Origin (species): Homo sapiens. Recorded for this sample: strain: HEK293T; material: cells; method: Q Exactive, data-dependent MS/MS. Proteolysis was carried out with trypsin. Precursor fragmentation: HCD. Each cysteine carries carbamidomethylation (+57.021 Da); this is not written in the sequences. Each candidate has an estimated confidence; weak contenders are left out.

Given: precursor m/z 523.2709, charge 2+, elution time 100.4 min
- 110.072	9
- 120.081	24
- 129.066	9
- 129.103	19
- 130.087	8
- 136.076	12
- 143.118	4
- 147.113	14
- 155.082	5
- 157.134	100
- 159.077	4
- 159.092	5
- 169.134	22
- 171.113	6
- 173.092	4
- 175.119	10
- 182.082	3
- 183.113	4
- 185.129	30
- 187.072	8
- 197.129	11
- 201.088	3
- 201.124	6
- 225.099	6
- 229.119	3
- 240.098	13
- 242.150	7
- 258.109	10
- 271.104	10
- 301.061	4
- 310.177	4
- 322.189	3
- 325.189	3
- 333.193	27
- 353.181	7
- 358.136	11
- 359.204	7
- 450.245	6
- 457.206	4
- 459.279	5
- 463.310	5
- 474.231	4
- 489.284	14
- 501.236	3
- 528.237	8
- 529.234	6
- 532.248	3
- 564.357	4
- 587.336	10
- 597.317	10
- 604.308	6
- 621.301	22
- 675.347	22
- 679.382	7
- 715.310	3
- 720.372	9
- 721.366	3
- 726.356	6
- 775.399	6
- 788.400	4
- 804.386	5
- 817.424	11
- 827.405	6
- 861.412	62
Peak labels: y(1)-H2O (129.103), y(1)-NH3 (130.087), internal LG-CO (143.118), y(1) (147.113), a(2) (157.134), internal GE-CO (159.077), immonium W (159.092), internal LG (171.113), internal EA-CO (173.092), b(2) (185.129), internal GE (187.072), internal EA (201.088), internal GEA-H2O (240.098), b(3) (242.150), internal GEA (258.109), y(2) (333.193), b(4)-H2O (353.181), y(4) (489.284), y(5) (604.308), y(6) (675.347), y(7) (804.386), y(8) (861.412)
Best match: ALGEAN[Deamidated]GVWK
P(correct): 99%
Mods: deamidation on N6
Theoretical neutral mass: 1044.5240 Da
Precursor mass error: +3.1 ppm
Share of listed intensity explained: 55%
Neutral mass: 1044.527 Da
Residues the ladder does not order: A1-L2, G7-V8